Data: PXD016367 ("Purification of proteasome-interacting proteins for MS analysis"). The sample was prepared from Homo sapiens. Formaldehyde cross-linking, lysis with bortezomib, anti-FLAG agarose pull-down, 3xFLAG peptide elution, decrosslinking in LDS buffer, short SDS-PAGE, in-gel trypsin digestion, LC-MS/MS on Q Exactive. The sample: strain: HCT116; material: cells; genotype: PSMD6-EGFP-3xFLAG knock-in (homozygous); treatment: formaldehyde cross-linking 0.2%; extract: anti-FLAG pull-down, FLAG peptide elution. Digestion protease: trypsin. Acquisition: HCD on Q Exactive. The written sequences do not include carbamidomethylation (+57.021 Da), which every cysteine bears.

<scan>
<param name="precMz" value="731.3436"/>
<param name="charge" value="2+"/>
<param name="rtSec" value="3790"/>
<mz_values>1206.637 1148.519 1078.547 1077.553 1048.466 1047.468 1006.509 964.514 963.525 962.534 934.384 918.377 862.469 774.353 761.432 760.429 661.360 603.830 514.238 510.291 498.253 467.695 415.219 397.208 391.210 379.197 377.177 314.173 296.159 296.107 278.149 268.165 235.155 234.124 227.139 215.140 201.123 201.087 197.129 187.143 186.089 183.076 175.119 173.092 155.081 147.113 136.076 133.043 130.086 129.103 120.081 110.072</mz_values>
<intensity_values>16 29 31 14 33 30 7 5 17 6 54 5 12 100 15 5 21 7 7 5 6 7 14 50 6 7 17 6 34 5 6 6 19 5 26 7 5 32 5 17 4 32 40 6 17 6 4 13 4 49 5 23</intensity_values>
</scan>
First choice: [+42.0106]-GTLTLCPYHSDR, probable
Mods: acetylation on the N-terminus; Formula: C62H96N18O21S; Precursor mass error: +0.6 ppm; Matched intensity: 62%; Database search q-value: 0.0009; Observed mass: 1460.673 Da; Residues whose order the peaks leave open: G1-T2, P7-Y8, S10-D11
Fragment annotation: 110.072 immonium H; 133.043 immonium C(cam); 136.076 immonium Y; 173.092 a2; 175.119 y1; 183.076 b2-H2O; 187.143 internal TL-CO; 197.129 internal TL-H2O; 201.087 b2; 215.140 internal TL; 296.159 b3-H2O; 314.173 b3; 377.177 y3; 397.208 b4-H2O; 415.219 b4; 467.695 y7^2; 510.291 b5-H2O; 514.238 y4; 774.353 y6; 934.384 y7; 1047.468 y8; 1048.466 y8 iso1; 1148.519 y9